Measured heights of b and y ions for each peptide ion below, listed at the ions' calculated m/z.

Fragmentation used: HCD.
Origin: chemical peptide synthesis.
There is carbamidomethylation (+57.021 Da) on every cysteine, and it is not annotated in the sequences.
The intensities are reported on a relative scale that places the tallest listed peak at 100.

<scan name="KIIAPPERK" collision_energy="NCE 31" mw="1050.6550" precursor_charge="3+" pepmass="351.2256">
<mz>147.1128 152.1106 242.1863 265.1583 303.2139 313.6847 349.2032 355.2704 426.3075 432.2565 462.2873 529.3093 626.3621 697.3992</mz>
<int>12 3 3 5 8 39 3 8 29 14 2 100 26 14</int>
<assignment>"y1" "y2^2+" "b2" "y4^2+" "y2" "y5^2+" "y6^2+" "b3" "b4" "y3" "y8^2+" "y4" "y5" "y6"</assignment>
</scan>